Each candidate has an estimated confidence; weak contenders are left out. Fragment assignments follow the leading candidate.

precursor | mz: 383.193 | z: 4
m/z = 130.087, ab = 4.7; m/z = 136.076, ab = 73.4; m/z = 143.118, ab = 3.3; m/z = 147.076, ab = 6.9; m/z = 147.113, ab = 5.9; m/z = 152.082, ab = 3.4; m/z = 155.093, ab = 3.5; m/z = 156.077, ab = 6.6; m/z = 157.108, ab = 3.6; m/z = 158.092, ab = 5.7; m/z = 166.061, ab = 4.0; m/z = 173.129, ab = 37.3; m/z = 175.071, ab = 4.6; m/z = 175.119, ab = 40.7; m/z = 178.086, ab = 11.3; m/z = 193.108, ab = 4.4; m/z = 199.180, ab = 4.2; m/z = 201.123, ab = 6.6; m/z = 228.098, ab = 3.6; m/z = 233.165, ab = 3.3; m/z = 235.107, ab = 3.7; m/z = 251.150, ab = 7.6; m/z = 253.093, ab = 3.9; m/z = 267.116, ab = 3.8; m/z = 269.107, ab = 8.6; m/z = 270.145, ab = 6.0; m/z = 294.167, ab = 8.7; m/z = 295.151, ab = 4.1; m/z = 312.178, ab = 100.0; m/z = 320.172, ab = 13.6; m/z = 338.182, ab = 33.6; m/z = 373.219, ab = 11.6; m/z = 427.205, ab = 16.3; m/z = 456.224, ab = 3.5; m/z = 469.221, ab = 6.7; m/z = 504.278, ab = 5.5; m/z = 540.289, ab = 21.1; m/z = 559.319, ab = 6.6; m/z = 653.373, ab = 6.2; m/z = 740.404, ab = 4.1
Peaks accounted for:
175.12	y(1)
312.18	y(2)
427.21	y(3)
540.29	y(4)
653.37	y(5)
740.40	y(6)
201.12	b(2)
338.18	b(3)
469.22	b(4)
157.11	y(1)-H2O
158.09	y(1)-NH3
294.17	y(2)-H2O
295.15	y(2)-NH3
320.17	b(3)-H2O
173.13	a(2)
147.08	int SS-CO
175.07	int SS
235.11	int YA
251.15	int LH
253.09	int DH
269.11	int HM
136.08	immonium Y
Best match: SLHMYASSLLDHR (prob. 99%)
Monoisotopic mass: 1528.7456 Da
Matched intensity: 81%
Cleavages seen: 9 of 12
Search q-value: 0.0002

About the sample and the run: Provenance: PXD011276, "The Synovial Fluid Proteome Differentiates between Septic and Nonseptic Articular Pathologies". The sample comes from Equus caballus. Experimental condition: material: synovial fluid; health: osteoarthritis; extract: ProteoMiner low-abundance protein enrichment, on-bead tryptic digest. Proteins were digested with trypsin. Spectra from Q Exactive.